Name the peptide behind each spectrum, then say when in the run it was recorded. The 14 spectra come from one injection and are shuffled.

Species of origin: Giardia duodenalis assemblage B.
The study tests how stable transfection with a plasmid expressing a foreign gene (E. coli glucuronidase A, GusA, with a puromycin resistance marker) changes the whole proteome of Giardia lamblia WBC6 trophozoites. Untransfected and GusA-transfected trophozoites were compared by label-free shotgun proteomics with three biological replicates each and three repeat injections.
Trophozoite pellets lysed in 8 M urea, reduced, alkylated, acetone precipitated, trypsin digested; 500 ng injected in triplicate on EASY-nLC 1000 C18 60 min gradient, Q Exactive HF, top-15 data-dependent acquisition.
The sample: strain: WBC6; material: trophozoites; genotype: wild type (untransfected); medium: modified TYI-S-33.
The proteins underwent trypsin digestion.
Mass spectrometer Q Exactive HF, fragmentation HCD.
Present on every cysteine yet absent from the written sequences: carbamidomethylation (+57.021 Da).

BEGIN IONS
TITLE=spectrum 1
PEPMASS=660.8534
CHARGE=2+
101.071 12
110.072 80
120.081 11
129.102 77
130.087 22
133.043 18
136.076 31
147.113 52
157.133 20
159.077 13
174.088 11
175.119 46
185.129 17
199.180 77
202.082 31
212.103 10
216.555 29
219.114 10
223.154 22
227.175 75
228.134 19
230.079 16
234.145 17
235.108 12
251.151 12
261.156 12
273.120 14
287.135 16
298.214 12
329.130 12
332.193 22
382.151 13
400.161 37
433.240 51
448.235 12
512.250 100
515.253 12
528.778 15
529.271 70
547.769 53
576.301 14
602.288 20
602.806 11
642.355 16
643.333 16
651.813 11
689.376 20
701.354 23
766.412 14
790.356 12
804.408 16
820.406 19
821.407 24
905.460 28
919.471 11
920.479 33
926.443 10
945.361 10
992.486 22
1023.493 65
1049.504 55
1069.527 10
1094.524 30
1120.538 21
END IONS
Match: LIAPCKEQFSK
How sure: near certain, 99%
Matched peaks:
- 101.071: Q immonium
- 120.081: F immonium
- 129.102: y1-H2O
- 130.087: y1-NH3
- 133.043: C(cam) immonium
- 147.113: y1
- 199.180: a2
- 227.175: b2
- 234.145: y2
- 298.214: b3
- 329.130: internal APC
- 512.250: y8(2+)
- 547.769: y9(2+)
- 766.412: y6
- 790.356: internal PCKEQF
- 926.443: y7
- 1023.493: y8
- 1094.524: y9
Probably co-isolated: NSAGSTDIQCLR (2+), giving y1 175.119, b2 202.082, b3 273.120, y3 448.235, y5 689.376, y6 804.408, y8 992.486, y9 1049.504, y10 1120.538
Elution time: 22.4 minutes

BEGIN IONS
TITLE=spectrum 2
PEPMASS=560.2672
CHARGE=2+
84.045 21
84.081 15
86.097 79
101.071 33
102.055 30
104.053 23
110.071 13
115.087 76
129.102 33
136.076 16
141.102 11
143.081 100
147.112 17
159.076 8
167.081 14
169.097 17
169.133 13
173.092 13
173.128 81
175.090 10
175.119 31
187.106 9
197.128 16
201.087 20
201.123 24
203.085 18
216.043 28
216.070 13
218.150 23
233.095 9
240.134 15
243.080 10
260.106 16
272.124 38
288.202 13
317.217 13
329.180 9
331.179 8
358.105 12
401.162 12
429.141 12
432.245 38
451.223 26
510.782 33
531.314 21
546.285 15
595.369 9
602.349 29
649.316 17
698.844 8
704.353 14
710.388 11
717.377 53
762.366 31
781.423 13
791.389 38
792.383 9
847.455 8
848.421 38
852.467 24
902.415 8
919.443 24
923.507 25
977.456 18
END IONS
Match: AAEMDAVDVAK
How sure: very likely, 90%
Matched peaks:
- 84.045: E-H2O immonium
- 84.081: K-NH3 immonium
- 102.055: E immonium
- 104.053: M immonium
- 115.087: a2
- 129.102: y1-H2O
- 143.081: b2
- 147.112: y1
- 201.123: y2-NH3
- 218.150: y2
- 272.124: b3
- 317.217: y3
- 432.245: y4
- 531.314: y5
- 602.349: y6
- 717.377: y7
- 848.421: y8
- 977.456: y9
Probably co-isolated: SIQSSAEELR (2+), giving y1 175.119, y2 288.202, b3 329.180, y4 546.285, y6 704.353, y7 791.389, y8 919.443
Elution time: 23.3 minutes

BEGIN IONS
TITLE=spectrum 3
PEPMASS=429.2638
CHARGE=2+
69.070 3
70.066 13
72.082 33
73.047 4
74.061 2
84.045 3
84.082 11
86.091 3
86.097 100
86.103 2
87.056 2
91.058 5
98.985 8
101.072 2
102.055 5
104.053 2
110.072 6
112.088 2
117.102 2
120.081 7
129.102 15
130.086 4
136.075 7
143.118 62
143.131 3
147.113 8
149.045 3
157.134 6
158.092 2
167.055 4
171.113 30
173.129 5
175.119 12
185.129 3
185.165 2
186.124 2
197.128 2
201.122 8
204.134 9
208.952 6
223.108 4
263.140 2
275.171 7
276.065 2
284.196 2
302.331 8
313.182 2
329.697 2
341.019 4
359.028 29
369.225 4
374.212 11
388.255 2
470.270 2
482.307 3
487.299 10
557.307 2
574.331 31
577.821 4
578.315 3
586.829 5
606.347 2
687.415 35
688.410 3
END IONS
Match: AVLSLAQR
How sure: near certain, 99%
Matched peaks:
- 72.082: V immonium
- 84.045: Q-NH3 immonium
- 86.097: L/I immonium
- 101.072: Q immonium
- 112.088: R-NH3 immonium
- 143.118: a2
- 157.134: internal LA-CO
- 158.092: y1-NH3
- 171.113: b2
- 173.129: internal LS-CO
- 175.119: y1
- 185.129: internal LA
- 201.122: internal LS
- 284.196: b3
- 374.212: y3
- 470.270: y4-NH3
- 487.299: y4
- 557.307: y5-NH3
- 574.331: y5
- 687.415: y6
Elution time: 25.3 minutes

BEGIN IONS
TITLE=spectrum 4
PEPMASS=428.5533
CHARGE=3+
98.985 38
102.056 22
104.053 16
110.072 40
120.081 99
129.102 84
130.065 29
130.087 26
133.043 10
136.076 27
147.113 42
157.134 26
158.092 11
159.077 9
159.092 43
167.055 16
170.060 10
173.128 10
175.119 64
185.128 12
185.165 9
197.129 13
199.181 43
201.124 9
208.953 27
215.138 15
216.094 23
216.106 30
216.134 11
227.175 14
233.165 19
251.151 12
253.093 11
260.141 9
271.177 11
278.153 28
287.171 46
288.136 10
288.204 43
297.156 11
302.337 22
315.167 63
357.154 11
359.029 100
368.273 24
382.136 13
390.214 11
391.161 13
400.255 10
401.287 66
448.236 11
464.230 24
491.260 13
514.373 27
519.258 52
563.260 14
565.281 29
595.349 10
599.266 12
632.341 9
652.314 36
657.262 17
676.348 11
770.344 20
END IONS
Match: KFGGELSTWMK
How sure: near certain, 99%
Matched peaks:
- 102.056: E immonium
- 104.053: M immonium
- 120.081: F immonium
- 129.102: y1-H2O
- 130.087: y1-NH3
- 147.113: y1
- 158.092: b3-H2O(2+)
- 159.092: W immonium
- 278.153: y2
- 390.214: b4
- 391.161: internal FGGE
- 464.230: y3
- 491.260: a5
- 519.258: b5
- 565.281: y4
- 632.341: b6
- 652.314: y5
Elution time: 36.6 minutes

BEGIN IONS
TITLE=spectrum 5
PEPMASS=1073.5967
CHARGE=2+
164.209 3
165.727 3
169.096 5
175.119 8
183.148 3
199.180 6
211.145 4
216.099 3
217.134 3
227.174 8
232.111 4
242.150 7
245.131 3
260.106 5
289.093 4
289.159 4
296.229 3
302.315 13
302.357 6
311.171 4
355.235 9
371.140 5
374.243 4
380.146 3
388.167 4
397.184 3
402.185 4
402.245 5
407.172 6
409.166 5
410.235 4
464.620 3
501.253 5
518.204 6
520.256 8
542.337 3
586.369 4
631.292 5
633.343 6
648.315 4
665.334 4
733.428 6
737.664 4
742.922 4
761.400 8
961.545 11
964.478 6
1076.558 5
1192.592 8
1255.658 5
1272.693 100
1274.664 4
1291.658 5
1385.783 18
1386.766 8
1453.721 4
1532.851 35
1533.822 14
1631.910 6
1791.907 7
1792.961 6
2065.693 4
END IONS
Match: ILQCVFLPVDEVFALINR
How sure: very likely, 90%
Matched peaks:
- 175.119: y1
- 183.148: internal LP-CO
- 199.180: a2
- 211.145: internal LP
- 227.174: b2
- 232.111: internal CV-CO
- 242.150: internal LQ
- 260.106: internal CV
- 289.159: y2
- 355.235: b3
- 388.167: internal QCV
- 402.245: y3
- 407.172: internal CVF
- 520.256: internal CVFL
- 586.369: y5
- 733.428: y6
- 761.400: b6
- 961.545: y8
- 1076.558: y9
- 1255.658: y11-NH3
- 1272.693: y11
- 1385.783: y12
- 1532.851: y13
- 1631.910: y14
Elution time: 69.7 minutes

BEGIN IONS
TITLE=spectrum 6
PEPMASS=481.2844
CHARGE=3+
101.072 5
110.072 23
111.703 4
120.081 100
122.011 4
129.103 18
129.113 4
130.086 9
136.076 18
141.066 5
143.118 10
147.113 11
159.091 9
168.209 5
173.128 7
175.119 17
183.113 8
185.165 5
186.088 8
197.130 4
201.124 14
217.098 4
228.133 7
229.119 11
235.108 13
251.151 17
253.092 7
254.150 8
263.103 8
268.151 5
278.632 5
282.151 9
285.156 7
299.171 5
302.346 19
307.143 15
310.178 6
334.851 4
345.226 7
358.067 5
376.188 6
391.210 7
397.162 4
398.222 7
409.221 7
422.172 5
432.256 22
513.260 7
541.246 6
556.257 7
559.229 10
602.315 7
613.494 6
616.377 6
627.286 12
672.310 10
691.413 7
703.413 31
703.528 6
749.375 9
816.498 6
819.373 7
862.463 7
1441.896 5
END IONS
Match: EVVGQILSALSLGR
How sure: near certain, 99%
Matched peaks:
- 101.072: Q immonium
- 129.113: R immonium
- 175.119: y1
- 201.124: a2
- 229.119: b2
- 310.178: b3-H2O
- 345.226: y3
- 432.256: y4
- 513.260: b5
- 616.377: y6
- 703.413: y7
- 816.498: y8
Elution time: 56.3 minutes

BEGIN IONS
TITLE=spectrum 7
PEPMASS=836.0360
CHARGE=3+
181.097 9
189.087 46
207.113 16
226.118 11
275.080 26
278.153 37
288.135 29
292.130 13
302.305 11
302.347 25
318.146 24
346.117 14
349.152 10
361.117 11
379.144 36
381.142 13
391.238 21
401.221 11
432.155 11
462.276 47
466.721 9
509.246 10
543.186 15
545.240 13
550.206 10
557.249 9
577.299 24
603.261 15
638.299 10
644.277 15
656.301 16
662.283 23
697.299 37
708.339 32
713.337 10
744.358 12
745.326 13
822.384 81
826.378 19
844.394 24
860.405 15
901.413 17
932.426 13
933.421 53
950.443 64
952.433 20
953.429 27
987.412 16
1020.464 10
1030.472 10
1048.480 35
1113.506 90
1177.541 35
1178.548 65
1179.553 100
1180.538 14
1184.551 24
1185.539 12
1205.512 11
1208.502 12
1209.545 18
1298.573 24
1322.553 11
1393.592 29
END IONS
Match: TSFGGGHTVGFCNAYQNMDALMK
How sure: near certain, 99%
Matched peaks:
- 189.087: b2
- 275.080: internal CN
- 278.153: y2
- 292.130: internal YQ
- 318.146: b3-H2O
- 346.117: internal CNA
- 349.152: internal NAY
- 361.117: internal NMD
- 391.238: y3
- 432.155: internal NMDA
- 462.276: y4
- 466.721: y8-H2O(2+)
- 557.249: y9(2+)
- 577.299: y5
- 644.277: b7
- 697.299: b14(2+)
- 708.339: y6
- 745.326: b8
- 822.384: y7
- 826.378: b9-H2O
- 844.394: b9
- 901.413: b10
- 932.426: y8-H2O
- 933.421: y8-NH3
- 950.443: y8
- 1030.472: b11-H2O
- 1048.480: b11
- 1113.506: y9
- 1184.551: y10
- 1208.502: b12
- 1298.573: y11
- 1322.553: b13
- 1393.592: b14
Elution time: 44.0 minutes

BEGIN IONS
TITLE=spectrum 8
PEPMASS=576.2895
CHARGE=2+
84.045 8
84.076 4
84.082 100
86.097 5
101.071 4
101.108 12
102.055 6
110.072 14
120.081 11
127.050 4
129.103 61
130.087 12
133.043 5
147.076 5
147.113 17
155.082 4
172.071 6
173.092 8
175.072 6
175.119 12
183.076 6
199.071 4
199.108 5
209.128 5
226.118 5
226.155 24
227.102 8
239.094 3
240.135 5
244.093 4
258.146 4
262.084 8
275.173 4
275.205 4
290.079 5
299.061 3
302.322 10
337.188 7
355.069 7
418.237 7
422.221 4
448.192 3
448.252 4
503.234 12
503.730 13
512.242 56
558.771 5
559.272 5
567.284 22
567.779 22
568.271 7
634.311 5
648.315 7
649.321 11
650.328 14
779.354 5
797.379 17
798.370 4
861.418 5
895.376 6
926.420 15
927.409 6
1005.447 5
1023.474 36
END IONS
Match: KPEYTDRDK
How sure: near certain, 99%
Matched peaks:
- 84.045: E-H2O immonium
- 84.082: K-NH3 immonium
- 101.108: a1
- 102.055: E immonium
- 129.103: y1-H2O
- 130.087: y1-NH3
- 147.113: y1
- 199.108: internal PE-CO
- 209.128: b2-NH3
- 226.155: b2
- 227.102: internal PE
- 337.188: b3-H2O
- 418.237: y3
- 503.234: b8(2+)
- 503.730: y8-NH3(2+)
- 512.242: y8(2+)
- 567.284: p-H2O(2+)
- 567.779: p-NH3(2+)
- 634.311: y5
- 797.379: y6
- 926.420: y7
- 1023.474: y8
Elution time: 11.6 minutes

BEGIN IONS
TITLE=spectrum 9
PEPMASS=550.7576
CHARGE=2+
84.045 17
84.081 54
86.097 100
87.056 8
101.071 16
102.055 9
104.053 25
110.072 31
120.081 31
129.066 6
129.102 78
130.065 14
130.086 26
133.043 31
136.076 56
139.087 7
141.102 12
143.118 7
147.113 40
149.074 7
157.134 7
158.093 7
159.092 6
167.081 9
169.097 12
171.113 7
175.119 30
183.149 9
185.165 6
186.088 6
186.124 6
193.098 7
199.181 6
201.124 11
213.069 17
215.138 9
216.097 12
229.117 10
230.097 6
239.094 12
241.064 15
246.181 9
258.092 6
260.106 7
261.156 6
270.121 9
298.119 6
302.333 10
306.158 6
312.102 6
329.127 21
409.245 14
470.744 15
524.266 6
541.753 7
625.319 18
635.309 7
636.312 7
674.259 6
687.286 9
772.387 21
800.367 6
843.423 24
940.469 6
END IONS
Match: CPAFTDYVK
How sure: near certain, 99%
Matched peaks:
- 84.081: K-NH3 immonium
- 120.081: F immonium
- 129.102: y1-H2O
- 130.086: y1-NH3
- 133.043: a1
- 136.076: Y immonium
- 147.113: y1
- 230.097: a2
- 246.181: y2
- 258.092: b2
- 329.127: b3
- 409.245: y3
- 470.744: y8(2+)
- 524.266: y4
- 541.753: p-H2O(2+)
- 625.319: y5
- 674.259: b6-H2O
- 772.387: y6
- 843.423: y7
- 940.469: y8
Elution time: 31.6 minutes

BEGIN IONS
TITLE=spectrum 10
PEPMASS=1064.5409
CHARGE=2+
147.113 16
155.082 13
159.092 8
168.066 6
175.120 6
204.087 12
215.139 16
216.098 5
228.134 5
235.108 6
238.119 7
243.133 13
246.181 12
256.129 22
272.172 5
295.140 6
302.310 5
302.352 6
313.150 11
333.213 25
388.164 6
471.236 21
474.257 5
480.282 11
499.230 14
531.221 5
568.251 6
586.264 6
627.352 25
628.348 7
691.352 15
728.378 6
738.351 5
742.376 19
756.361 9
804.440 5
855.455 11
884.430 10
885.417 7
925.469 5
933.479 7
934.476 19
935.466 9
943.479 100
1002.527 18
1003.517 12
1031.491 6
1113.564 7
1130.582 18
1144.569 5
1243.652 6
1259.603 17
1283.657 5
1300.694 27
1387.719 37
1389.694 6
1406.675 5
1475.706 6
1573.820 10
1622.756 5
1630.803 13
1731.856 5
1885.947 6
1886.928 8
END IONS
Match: LEPGTGWSGLQFLDFFSVK
How sure: near certain, 99%
Matched peaks:
- 147.113: y1
- 155.082: internal PG
- 159.092: W immonium
- 215.139: a2
- 216.098: internal GTG
- 235.108: internal FS
- 238.119: internal PGT-H2O
- 243.133: b2
- 246.181: y2
- 256.129: internal PGT
- 313.150: internal PGTG
- 333.213: y3
- 388.164: internal GWSG
- 480.282: y4
- 499.230: internal PGTGW
- 586.264: internal PGTGWS
- 627.352: y5
- 742.376: y6
- 855.455: y7
- 885.417: b9
- 934.476: y17-H2O(2+)
- 943.479: y17(2+)
- 1002.527: y8
- 1113.564: y9-NH3
- 1130.582: y9
- 1243.652: y10
- 1283.657: y11-NH3
- 1300.694: y11
- 1387.719: y12
- 1573.820: y13
- 1630.803: y14
- 1731.856: y15
- 1885.947: y17
Elution time: 67.2 minutes

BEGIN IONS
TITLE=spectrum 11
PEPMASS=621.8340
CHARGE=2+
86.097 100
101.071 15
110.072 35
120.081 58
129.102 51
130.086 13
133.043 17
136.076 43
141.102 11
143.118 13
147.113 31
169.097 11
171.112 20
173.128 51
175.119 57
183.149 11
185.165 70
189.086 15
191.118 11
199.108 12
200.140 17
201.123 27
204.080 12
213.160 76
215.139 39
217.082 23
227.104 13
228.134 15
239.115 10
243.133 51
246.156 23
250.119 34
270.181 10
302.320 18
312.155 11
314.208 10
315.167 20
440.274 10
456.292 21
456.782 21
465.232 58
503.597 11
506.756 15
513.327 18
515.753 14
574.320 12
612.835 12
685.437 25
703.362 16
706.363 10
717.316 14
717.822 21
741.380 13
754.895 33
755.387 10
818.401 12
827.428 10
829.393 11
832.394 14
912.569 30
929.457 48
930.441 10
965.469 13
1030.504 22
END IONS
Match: VLTPEEIEANK
How sure: near certain, 99%
Matched peaks:
- 86.097: L/I immonium
- 129.102: y1-H2O
- 130.086: y1-NH3
- 147.113: y1
- 185.165: a2
- 213.160: b2
- 314.208: b3
- 315.167: y3-NH3
- 465.232: y8(2+)
- 515.753: y9(2+)
- 574.320: y5
- 703.362: y6
- 929.457: y8
- 1030.504: y9
Elution time: 28.3 minutes

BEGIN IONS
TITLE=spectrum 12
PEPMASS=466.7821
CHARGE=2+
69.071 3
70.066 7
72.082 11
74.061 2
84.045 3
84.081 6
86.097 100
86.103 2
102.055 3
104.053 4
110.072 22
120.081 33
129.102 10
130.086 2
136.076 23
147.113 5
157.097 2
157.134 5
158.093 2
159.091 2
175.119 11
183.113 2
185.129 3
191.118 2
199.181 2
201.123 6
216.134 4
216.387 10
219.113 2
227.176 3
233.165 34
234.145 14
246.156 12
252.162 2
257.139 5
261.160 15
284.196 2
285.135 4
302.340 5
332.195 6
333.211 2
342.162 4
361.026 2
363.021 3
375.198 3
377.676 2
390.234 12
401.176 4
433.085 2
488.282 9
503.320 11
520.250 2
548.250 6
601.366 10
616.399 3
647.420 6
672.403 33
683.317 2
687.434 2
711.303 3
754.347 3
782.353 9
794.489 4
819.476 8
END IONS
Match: IFAILEAR
How sure: near certain, 99%
Matched peaks:
- 84.045: E-H2O immonium
- 86.097: L/I immonium
- 102.055: E immonium
- 120.081: F immonium
- 157.134: internal AI-CO
- 158.093: y1-NH3
- 175.119: y1
- 185.129: internal AI
- 191.118: internal FA-CO
- 199.181: internal IL-CO
- 219.113: internal FA
- 227.176: internal IL
- 233.165: a2
- 246.156: y2
- 261.160: b2
- 332.195: b3
- 375.198: y3
- 488.282: y4
- 601.366: y5
- 672.403: y6
- 819.476: y7
Elution time: 40.3 minutes

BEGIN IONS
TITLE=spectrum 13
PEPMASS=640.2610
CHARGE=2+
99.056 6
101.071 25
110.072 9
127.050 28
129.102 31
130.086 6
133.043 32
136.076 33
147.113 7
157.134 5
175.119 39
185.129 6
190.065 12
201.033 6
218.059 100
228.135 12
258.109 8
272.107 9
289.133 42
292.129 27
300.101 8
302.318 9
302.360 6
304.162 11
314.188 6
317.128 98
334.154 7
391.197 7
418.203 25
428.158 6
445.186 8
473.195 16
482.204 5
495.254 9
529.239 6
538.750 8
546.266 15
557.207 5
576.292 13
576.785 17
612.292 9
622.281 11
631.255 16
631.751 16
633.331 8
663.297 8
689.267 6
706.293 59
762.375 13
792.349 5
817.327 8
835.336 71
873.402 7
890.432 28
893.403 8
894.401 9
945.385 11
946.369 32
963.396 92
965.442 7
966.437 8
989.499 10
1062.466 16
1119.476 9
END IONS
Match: CGVQECQNER
How sure: near certain, 99%
Matched peaks:
- 101.071: Q immonium
- 133.043: a1
- 175.119: y1
- 190.065: a2
- 218.059: b2
- 228.135: internal VQ
- 258.109: internal QE
- 289.133: a3
- 304.162: y2
- 317.128: b3
- 418.203: y3
- 428.158: b4-NH3
- 445.186: b4
- 473.195: y7-H2O(2+)
- 482.204: y7(2+)
- 529.239: y4-NH3
- 546.266: y4
- 557.207: b5-NH3
- 631.255: p-H2O(2+)
- 631.751: p-NH3(2+)
- 689.267: y5-NH3
- 706.293: y5
- 817.327: y6-H2O
- 835.336: y6
- 945.385: y7-H2O
- 946.369: y7-NH3
- 963.396: y7
- 1062.466: y8
- 1119.476: y9
Elution time: 12.4 minutes

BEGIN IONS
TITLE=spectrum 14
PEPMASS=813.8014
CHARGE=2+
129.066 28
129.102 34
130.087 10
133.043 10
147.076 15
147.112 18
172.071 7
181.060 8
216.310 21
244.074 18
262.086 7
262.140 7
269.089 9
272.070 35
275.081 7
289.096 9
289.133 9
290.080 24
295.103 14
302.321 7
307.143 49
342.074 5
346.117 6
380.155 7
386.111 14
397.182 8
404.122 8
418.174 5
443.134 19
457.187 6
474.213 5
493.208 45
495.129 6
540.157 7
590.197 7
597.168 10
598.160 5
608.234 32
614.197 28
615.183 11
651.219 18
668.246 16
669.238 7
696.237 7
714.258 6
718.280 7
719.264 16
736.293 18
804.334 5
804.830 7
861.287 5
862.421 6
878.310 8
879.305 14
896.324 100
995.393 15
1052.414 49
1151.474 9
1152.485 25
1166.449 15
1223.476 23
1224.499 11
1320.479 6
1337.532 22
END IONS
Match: ECNGNGVCQDGECK
How sure: near certain, 99%
Matched peaks:
- 129.102: y1-H2O
- 130.087: y1-NH3
- 133.043: C(cam) immonium
- 147.112: y1
- 172.071: internal NG
- 262.086: a2
- 272.070: b2-H2O
- 275.081: internal CN
- 289.096: internal CQ
- 289.133: y2-H2O
- 290.080: b2
- 307.143: y2
- 386.111: b3-H2O
- 404.122: b3
- 418.174: y3-H2O
- 443.134: b4-H2O
- 493.208: y4
- 608.234: y5
- 614.197: b6-H2O
- 615.183: b6-NH3
- 718.280: y6-H2O
- 719.264: y6-NH3
- 736.293: y6
- 878.310: y7-H2O
- 879.305: y7-NH3
- 896.324: y7
- 995.393: y8
- 1052.414: y9
- 1166.449: y10
- 1223.476: y11
- 1337.532: y12
Elution time: 12.5 minutes